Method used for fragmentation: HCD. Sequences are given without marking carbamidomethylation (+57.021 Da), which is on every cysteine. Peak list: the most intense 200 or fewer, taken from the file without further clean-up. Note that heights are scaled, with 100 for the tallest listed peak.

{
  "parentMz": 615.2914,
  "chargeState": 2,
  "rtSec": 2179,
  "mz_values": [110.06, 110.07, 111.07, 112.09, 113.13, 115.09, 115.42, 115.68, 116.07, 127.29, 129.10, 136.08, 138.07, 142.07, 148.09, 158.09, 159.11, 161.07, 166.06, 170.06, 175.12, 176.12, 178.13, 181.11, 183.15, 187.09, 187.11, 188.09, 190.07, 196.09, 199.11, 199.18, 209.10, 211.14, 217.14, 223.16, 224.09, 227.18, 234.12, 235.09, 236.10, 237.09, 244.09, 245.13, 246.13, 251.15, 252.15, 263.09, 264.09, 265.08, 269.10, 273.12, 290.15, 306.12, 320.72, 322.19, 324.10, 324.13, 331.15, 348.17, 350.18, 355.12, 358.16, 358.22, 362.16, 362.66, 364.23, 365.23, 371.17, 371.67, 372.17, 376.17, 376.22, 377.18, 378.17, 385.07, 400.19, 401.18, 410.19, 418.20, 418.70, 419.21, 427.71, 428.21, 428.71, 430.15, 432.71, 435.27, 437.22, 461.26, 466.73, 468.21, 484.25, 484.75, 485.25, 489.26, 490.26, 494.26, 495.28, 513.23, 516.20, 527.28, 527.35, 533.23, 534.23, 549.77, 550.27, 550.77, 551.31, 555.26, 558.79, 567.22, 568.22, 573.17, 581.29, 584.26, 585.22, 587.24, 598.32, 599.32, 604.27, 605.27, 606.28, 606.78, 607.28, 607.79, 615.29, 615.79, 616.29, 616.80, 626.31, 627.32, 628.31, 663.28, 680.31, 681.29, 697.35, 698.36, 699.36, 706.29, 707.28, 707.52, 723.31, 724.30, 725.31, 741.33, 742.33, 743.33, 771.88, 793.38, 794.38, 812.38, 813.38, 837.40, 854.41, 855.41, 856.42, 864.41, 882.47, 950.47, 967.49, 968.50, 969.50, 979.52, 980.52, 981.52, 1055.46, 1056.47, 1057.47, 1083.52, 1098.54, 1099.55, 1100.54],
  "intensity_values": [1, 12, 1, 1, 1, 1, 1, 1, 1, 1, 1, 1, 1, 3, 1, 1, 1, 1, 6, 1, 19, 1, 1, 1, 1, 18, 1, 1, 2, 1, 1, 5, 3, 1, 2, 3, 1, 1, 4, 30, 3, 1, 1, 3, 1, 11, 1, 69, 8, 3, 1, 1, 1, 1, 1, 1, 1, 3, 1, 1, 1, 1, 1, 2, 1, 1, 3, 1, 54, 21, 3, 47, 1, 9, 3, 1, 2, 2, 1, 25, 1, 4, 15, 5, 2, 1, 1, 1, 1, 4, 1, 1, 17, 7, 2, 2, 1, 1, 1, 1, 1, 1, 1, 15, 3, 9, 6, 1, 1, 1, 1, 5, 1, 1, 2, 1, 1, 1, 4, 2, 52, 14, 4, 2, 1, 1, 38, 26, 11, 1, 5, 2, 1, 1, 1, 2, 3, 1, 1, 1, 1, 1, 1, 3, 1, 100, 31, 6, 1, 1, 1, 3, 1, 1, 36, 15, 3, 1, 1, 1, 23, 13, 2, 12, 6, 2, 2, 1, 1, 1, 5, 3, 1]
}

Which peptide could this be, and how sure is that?
MMLIHADQDR
Certainty: near certain

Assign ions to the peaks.
imm(H) at 110.07, imm(H)+i at 111.07, imm(R-NH3) at 112.09, y1-NH3 at 158.09, y1 at 175.12, y1+i at 176.12, int HA-CO at 181.11, int LI-CO at 199.18, int HA at 209.10, int ML-CO at 217.14, int IH-CO at 223.16, int LI at 227.18, a2 at 235.09, a2+i at 236.10, int DQ at 244.09, int ML at 245.13, int ML+i at 246.13, int IH at 251.15, int IH+i at 252.15, b2 at 263.09, b2+i at 264.09, y2-NH3 at 273.12, y2 at 290.15, int IHA at 322.19, int HAD at 324.13, a3 at 348.17, b3-H2O at 358.16, int MLI at 358.22, y6-H2O(2+) at 362.16, y6-NH3(2+) at 362.66, int LIH at 364.23, int LIH+i at 365.23, y6(2+) at 371.17, y6(2+)+i at 371.67, y6(2+)+2i at 372.17, b3 at 376.17, b3+i at 377.18, y3-H2O at 400.19, y3-NH3 at 401.18, y3 at 418.20, y3+i at 419.21, y7(2+) at 427.71, y7(2+)+i at 428.21, y7(2+)+2i at 428.71, int LIHA at 435.27, int IHAD at 437.22, a4 at 461.26, y8(2+) at 484.25, y8(2+)+i at 484.75, y8(2+)+2i at 485.25, b4 at 489.26, b4+i at 490.26, int MLIH at 495.28, y4-NH3 at 516.20, y4 at 533.23, y4+i at 534.23, y9(2+) at 549.77, y9(2+)+i at 550.27, y9(2+)+2i at 550.77, y5-NH3 at 587.24, a5 at 598.32, y5 at 604.27, y5+i at 605.27, y5+2i at 606.28, y5+3i at 607.28, precursor(2+) at 615.29, precursor(2+)+i at 615.79, precursor(2+)+2i at 616.29, precursor(2+)+3i at 616.80, b5 at 626.31, b5+i at 627.32, b6 at 697.35, y6-H2O at 723.31, y6-NH3 at 724.30, y6-NH3+i at 725.31, y6 at 741.33, y6+i at 742.33, y6+2i at 743.33, b7 at 812.38, b7+i at 813.38, y7 at 854.41, y7+i at 855.41, y7+2i at 856.42, y8-NH3 at 950.47, y8 at 967.49, y8+i at 968.50, y8+2i at 969.50, b9 at 1055.46, b9+i at 1056.47, b9+2i at 1057.47, y9 at 1098.54

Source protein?
Coatomer subunit beta (COPB1, P53618), residues 195 to 204.

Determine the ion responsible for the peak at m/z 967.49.
Peak m/z 967.49 -> y8: the last 8 residues (LIHADQDR), charge 1+.

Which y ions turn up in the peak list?
y1, y2, y3, y4, y5, y6, y7, y8 and y9.

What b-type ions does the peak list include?
b2, b3, b4, b5, b6, b7 and b9.